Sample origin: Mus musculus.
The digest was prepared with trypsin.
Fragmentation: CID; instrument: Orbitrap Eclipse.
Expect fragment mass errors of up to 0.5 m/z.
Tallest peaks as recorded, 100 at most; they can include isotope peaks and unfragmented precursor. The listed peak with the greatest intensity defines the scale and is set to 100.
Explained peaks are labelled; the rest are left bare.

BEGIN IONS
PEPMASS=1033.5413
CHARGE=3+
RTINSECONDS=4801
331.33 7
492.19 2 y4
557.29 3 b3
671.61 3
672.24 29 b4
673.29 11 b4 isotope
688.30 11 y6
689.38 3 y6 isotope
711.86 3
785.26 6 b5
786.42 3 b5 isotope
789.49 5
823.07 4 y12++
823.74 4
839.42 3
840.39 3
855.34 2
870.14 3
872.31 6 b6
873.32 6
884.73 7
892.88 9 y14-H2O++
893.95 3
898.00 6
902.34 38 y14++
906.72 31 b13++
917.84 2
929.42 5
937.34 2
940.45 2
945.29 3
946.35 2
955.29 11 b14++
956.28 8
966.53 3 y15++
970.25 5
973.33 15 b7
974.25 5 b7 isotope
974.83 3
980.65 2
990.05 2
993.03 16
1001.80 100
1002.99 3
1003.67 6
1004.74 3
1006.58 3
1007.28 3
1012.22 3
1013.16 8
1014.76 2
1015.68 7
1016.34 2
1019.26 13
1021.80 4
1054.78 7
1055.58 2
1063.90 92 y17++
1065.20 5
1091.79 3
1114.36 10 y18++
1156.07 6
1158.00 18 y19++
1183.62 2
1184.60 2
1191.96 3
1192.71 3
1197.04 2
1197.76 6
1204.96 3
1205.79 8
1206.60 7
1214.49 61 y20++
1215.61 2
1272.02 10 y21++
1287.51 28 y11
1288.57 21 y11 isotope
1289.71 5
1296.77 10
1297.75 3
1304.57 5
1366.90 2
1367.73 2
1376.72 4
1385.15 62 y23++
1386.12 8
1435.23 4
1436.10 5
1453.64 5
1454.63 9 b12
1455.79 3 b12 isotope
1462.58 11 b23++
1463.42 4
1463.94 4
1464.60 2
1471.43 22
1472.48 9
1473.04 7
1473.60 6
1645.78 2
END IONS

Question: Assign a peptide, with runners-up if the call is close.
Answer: {"(tmt)-TPEDISTPPEGTK(tmt)PC(cam)LQTPVTSER": "99%"}